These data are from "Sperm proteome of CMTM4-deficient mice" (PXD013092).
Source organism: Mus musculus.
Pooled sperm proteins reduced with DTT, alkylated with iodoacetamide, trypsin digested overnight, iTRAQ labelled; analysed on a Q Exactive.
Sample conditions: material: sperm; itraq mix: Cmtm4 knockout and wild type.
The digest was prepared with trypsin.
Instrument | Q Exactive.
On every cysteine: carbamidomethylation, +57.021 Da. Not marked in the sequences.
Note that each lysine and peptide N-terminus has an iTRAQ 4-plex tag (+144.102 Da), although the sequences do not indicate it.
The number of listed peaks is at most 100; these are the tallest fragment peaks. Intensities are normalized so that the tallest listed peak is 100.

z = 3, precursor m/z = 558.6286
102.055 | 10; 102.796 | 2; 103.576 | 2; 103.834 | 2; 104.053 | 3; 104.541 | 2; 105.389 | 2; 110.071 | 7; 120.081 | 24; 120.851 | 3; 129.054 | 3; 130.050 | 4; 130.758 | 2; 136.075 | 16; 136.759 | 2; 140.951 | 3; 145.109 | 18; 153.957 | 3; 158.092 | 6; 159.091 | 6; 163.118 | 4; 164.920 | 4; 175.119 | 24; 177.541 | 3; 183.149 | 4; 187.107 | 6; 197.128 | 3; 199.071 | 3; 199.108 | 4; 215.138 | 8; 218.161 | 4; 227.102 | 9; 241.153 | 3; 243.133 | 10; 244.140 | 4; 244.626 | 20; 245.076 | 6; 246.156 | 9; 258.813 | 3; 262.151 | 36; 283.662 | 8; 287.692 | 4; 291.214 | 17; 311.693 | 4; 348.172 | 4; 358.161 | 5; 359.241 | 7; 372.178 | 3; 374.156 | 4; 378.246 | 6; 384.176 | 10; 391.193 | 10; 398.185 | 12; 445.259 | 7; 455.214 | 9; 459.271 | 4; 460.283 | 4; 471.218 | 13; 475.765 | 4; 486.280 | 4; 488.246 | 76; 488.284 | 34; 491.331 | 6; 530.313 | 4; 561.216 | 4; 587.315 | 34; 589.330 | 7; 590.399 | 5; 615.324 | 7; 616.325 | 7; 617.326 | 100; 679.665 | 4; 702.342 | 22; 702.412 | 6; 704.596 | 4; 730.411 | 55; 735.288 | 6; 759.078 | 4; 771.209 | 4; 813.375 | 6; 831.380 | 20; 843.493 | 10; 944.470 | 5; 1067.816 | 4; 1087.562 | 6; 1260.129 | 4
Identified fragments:
- 102.055: immonium E
- 145.109: cleaved tag
- 158.092: y1-NH3
- 175.119: y1
- 197.128: VP internal
- 199.108: PE-CO internal
- 215.138: LE-CO internal
- 218.161: a1
- 227.102: PE internal
- 243.133: LE internal
- 244.140: y2-H2O
- 244.626: y4++
- 245.076: ED internal
- 246.156: b1
- 262.151: y2
- 358.161: LED internal
- 359.241: b2
- 372.178: LEE internal
- 391.193: y3
- 471.218: y4-NH3
- 488.246: y4
- 488.284: b3
- 587.315: y5
- 589.330: a4
- 617.326: b4
- 702.342: y6
- 702.412: a5
- 730.411: b5
- 813.375: y7-H2O
- 831.380: y7
- 843.493: b6
- 944.470: y8
- 1087.562: b8
Rank 1: TLEEILEDVPESR (prob. 0.99)
Modified residues: only the fixed ones | Molecular formula: C69[13C]3H120N17[15N]O27 | Mass error: -0.1 ppm | Share of listed intensity explained: 68% | Bonds covered: 12 of 12 | Measured neutral mass: 1672.864 Da | Stretches of unproven order: none